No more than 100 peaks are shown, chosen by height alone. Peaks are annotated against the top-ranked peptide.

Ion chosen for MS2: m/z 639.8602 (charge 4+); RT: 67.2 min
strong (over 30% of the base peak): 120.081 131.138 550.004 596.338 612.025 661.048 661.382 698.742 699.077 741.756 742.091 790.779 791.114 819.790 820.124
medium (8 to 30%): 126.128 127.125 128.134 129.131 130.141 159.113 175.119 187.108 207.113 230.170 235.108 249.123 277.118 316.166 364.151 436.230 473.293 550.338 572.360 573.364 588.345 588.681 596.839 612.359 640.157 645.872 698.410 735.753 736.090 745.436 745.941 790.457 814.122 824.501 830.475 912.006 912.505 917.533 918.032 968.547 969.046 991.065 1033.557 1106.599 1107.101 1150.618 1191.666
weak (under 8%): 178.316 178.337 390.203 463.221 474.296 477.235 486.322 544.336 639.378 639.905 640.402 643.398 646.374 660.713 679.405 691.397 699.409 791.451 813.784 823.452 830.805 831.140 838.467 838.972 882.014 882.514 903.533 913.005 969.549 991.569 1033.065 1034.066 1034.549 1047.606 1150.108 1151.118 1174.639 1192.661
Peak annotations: y1 = 175.119, y3 = 436.230, y8 = 1191.666, y8++ = 596.338, y9++ = 645.872, y10++ = 824.501, y10+++ = 550.004, y11++ = 882.014, y11+++ = 588.345, y12++ = 917.533, y12+++ = 612.025, y13++ = 991.065, y13+++ = 661.048, y14++ = 1047.606, y14+++ = 698.742, y15+++ = 741.756, y16+++ = 790.779, y17+++ = 819.790, b2 = 187.108, b4 = 463.221, y8-NH3 = 1174.639, b3-H2O = 316.166, a2 = 159.113, SF-CO internal = 207.113, SF internal = 235.108, FE-CO internal = 249.123, FE internal = 277.118, SFE internal = 364.151, FEL internal = 390.203, DK[+229.1629] internal = 473.293, SFEL internal = 477.235, DK[+229.1629]V internal = 572.360, ADK[+229.1629]V internal = 643.398, FADK[+229.1629] internal = 691.397, F immonium = 120.081, tag ion = 230.170, reporter = 126.128, reporter = 127.125, reporter = 128.134, reporter = 129.131, reporter = 130.141, reporter = 131.138, DK[+229.1629] internal iso1 = 474.296, y10+++ iso1 = 550.338, y11+++ iso1 = 588.681, y8++ iso1 = 596.839, y12+++ iso1 = 612.359, y9++ iso1 = 646.374, y13+++ iso1 = 661.382, y14+++ iso1 = 699.077, y14+++ iso2 = 699.409, y15+++ iso1 = 742.091, y16+++ iso1 = 791.114, y16+++ iso2 = 791.451, y17+++ iso1 = 820.124, y11++ iso1 = 882.514, y12++ iso1 = 918.032, y13++ iso1 = 991.569, y8 iso1 = 1192.661
Candidates:
- VSFELFADK[+229.1629]VPK[+229.1629]TAENFR (confidence 99%)
Modified residues: a TMT 6/10/11-plex tag on K9 and a TMT 6/10/11-plex tag on K12; Calculated monoisotopic mass: 2555.4154 Da; Precursor mass error: -1.4 ppm; Share of listed intensity explained: 81%; From protein: Peptidyl-prolyl cis-trans isomerase A (PPIA, P62937); Organism: Homo sapiens; Residues whose order the peaks leave open: P11-E15, N16-F17

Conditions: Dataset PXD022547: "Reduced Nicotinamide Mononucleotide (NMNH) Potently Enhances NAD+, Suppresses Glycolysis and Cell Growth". The sample originates from Homo sapiens. Cleavage enzyme: trypsin. MS instrument: Orbitrap Fusion Lumos | fragmentation: HCD.